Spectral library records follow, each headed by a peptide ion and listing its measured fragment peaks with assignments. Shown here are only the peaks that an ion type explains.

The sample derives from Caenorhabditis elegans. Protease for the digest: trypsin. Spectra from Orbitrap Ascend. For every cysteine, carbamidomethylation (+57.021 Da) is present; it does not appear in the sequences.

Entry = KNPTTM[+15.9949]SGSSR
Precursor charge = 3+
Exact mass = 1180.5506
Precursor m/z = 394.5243
(158.092,74) y1-NH3|(171.113,89) int. PT-CO|(175.119,281) y1
(194.600,55) y4-H2O^2|(199.107,46) int. PT|(226.119,101) b2-NH3
(238.116,304) y5-H2O^2|(243.145,152) b2|(245.125,83) y2-NH3
(262.152,74) y2|(288.640,75) y6-CH4SO^2|(320.640,94) y6^2
(336.161,70) b6-H2O^2|(349.183,200) y3|(362.158,55) y7-H2O^2
(388.520,53) precursor-H2O^3|(406.204,519) y4|(423.237,81) b4-H2O
(424.219,73) b4-NH3|(461.206,67) y9-H2O^2|(475.227,187) y5-H2O
(493.236,999) y5|(524.282,338) b5-H2O|(542.293,146) b5
(576.275,109) y6-CH4SO|(640.268,75) y6
Reliability: 0.99